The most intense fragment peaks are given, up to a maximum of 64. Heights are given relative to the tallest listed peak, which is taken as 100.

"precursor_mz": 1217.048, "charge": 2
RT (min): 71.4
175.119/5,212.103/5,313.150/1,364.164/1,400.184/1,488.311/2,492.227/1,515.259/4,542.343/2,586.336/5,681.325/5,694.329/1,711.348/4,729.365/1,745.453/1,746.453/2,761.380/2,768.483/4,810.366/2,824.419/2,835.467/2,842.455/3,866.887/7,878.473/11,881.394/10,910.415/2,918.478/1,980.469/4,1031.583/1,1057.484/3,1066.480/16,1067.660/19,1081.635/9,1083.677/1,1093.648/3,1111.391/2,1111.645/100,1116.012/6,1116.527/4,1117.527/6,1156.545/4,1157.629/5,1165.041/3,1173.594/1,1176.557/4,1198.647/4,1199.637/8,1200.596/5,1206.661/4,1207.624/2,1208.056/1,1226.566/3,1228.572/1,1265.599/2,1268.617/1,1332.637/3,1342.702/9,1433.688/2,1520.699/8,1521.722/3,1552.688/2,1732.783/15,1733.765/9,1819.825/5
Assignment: SDVPNTSPN[+0.9840]STSQHVAEFETER - 98%
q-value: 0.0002; Protein match: Receptor-type tyrosine-protein phosphatase zeta (Ptprz1, B9EKR1); Species: Mus musculus; Observed mass: 2432.081 Da; Residues whose order the peaks leave open: S1-D2, P4-T6, P8-N9, S12-Q13, F18-E21
Peak identities: y1 175.119 | y5 681.325 | y6 810.366 | y7 881.394 | y8 980.469 | y9 1117.527 | y11 1332.637 | y12 1433.688 | y13 1520.699 | y15 1732.783 | y15 2+ 866.887 | y16 1819.825 | y16 2+ 910.415 | y19 2+ 1066.480 | y20 2+ 1116.012 | b15 1552.688 | y10-NH3 1228.572 | y19-H2O 2+ 1057.484 | precursor-H2O 2+ 1208.056 | internal PNT 313.150 | internal PNTS 400.184

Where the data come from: The sample comes from Mus musculus. Experimental condition: genotype: wild type. Proteins were digested with trypsin. The fragmentation method was HCD, and the measurements were made on Q Exactive Plus.